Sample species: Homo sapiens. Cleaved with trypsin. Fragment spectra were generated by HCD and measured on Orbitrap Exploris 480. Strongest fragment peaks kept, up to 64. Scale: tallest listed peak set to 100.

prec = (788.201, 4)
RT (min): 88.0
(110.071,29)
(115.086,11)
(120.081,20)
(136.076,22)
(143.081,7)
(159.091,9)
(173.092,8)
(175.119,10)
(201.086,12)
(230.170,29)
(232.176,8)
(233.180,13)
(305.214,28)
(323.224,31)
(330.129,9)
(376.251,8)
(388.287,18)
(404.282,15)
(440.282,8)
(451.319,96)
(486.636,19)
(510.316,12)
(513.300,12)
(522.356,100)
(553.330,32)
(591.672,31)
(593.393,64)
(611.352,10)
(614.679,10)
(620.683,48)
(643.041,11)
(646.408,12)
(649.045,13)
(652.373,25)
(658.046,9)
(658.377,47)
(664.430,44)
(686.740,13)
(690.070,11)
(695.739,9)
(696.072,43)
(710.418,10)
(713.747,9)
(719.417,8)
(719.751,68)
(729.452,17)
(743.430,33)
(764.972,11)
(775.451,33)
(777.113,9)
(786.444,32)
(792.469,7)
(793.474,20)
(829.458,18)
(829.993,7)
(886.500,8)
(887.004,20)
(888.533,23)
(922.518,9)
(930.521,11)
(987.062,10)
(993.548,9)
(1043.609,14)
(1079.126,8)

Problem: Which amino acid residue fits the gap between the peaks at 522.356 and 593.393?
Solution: The distance between the peaks is 71.037, which fits the residue mass of alanine (A), 71.037.

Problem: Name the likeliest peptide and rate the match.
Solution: [+304.2071]-VLEELHK[+304.2071]AEDSLLAAEEAAAK[+304.2071], 0.99

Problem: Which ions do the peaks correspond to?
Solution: 110.071: imm. H, 115.086: internal AA-CO, 143.081: internal AA, 173.092: internal AE-CO, 201.086: internal AE, 305.214: tag ion, 330.129: internal AEE, 404.282: b1, 451.319: y1, 486.636: b7(3+), 510.316: b8(3+), 513.300: b6(2+), 522.356: y2, 553.330: b9(3+), 591.672: b10(3+), 593.393: y3, 620.683: b11(3+), 646.408: b3, 658.377: b12(3+), 664.430: y4, 696.072: b13(3+), 719.751: b14(3+), 729.452: b7(2+), 743.430: b15(3+), 764.972: b8(2+), 775.451: b4, 786.444: b16(3+), 793.474: y5, 829.458: b17(3+), 887.004: b10(2+), 888.533: b5, 922.518: y6, 930.521: b11(2+), 987.062: b12(2+), 993.548: y7, 1043.609: b13(2+), 1079.126: b14(2+)

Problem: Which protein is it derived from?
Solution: Isoform 6 of Tropomyosin alpha-1 chain (TPM1, P09493-6), residues 60 to 80.

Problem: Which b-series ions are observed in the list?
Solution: b1, b3, b4, b5, b6, b7, b8, b9, b10, b11, b12, b13, b14, b15, b16 and b17.

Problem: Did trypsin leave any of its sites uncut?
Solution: 1 skipped, after K7.